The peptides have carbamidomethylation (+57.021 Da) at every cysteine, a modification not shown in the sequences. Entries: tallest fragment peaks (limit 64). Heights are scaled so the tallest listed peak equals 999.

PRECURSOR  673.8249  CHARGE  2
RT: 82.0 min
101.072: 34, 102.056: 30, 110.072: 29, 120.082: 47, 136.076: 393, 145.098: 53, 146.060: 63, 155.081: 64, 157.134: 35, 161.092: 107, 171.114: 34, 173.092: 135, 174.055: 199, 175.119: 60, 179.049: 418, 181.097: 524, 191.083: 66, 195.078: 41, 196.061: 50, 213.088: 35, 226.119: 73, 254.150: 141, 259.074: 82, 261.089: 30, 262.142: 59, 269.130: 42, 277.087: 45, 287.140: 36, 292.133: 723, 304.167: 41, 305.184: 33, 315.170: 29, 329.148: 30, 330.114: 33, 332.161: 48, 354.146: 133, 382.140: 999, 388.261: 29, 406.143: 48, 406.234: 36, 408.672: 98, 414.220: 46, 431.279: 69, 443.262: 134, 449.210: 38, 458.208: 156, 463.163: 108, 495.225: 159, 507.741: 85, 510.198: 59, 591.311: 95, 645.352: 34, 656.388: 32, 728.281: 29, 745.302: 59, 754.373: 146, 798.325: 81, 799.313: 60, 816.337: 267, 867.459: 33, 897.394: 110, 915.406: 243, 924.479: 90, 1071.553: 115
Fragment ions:
  161.092 y2 +AA
  262.142 y3 +T
  329.148 b3 +QAE
  745.302 b7
  816.337 b8 +A
  915.406 b9 +V
  315.170 y4-H2O
  728.281 b7-NH3
  798.325 b8-H2O
  799.313 b8-NH3
  897.394 b9-H2O
  101.072 a1
  102.056 imm. E
Plausible peptides: {"QAESEEAAVVATAA": "highly likely"}
Modified residues: none; Precursor error: -0.7 ppm; Residues the ladder does not order: Q1-E3, S4-A7, V10-A11

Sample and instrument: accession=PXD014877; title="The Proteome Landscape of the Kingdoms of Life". Sample details: organism: Gallus gallus; fraction: high-pH fraction 7. The proteins underwent trypsin digestion. Measured on Q Exactive (HCD).